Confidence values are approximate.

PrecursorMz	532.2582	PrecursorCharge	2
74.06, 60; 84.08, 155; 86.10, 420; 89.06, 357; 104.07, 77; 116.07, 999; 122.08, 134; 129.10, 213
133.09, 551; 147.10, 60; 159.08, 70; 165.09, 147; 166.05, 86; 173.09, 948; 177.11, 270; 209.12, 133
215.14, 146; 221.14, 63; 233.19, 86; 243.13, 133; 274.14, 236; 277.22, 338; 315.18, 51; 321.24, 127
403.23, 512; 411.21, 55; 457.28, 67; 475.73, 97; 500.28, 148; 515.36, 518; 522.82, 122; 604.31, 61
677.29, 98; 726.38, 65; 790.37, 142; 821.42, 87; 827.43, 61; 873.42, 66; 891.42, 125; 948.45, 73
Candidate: GEM(+15.99)KGSAITGP (0.90)
Modified residues: oxidation on M3; Monoisotopic mass: 1062.5016 Da; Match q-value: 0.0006; Taxon: Homo sapiens; Measured neutral mass: 1062.502 Da; Residues whose order the peaks leave open: G1-A7
Fragment ions: 74.06 [immonium T], 84.08 [immonium K-NH3], 86.10 [immonium L/I], 116.07 [y1], 159.08 [a2], 173.09 [y2], 274.14 [y3], 677.29 [b7], 726.38 [b8-CH4SO], 790.37 [b8], 827.43 [b9-CH4SO], 873.42 [b9-H2O], 891.42 [b9], 948.45 [b10]

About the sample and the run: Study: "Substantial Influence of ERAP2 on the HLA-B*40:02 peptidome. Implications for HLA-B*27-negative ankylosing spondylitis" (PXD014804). Organism of origin: Homo sapiens. Experimental condition: strain: HMy2.C1R transfected with HLA-B*40:02; material: B lymphoblastoid cells; extract: HLA class I-bound peptides (W6/32 immunoaffinity, acid elution). The spectra come from peptides that were not subjected to protease digestion. Instrument = Q Exactive; fragmentation = HCD.